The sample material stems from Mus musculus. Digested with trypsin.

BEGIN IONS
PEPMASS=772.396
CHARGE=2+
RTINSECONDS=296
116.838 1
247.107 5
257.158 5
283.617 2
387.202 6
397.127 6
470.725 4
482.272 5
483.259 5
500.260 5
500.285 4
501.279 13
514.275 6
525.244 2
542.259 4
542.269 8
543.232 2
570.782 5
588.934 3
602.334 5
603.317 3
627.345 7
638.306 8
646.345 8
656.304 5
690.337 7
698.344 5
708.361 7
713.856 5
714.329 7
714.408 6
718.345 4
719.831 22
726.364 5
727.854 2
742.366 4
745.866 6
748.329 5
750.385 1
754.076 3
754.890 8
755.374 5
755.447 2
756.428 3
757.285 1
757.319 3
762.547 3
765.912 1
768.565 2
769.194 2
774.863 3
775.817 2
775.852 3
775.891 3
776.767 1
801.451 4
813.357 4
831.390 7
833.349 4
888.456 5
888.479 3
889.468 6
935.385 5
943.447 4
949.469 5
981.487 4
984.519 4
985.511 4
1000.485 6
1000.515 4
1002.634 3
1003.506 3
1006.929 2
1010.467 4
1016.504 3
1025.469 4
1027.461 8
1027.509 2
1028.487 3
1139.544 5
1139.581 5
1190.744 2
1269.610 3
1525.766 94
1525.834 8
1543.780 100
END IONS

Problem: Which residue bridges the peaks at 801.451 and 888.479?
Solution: A gap of 87.028 fits serine (S), residue mass 87.032.

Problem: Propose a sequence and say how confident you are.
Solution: QYLHNSSLTPQQK (confidence 99%)

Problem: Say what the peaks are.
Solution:
ion	m/z
y2-H2O	257.16
b3-H2O	387.20
y4-H2O	482.27
y4-NH3	483.26
y4	500.29
a4	514.28
b4-NH3	525.24
b4	542.27
b5-H2O	638.31
b5	656.30
b12-H2O^2	690.34
y12^2	708.36
y6	714.41
y7	801.45
b7-NH3	813.36
y8	888.48
b8	943.45
y9-H2O	984.52
y9-NH3	985.51
b9-NH3	1027.46
y10	1139.58
b11	1269.61
parent	1543.78

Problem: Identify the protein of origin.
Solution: Meiosis-specific coiled-coil domain-containing protein MEIOC (Meioc, A2AG06), residues 212 to 224.

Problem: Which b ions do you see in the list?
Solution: b4, b5, b8 and b11.

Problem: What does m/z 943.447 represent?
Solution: Ion: b8. m/z: 943.447. Corresponds to the first 8 residues (QYLHNSSL), charge 1+.

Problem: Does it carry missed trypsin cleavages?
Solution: The peptide contains none.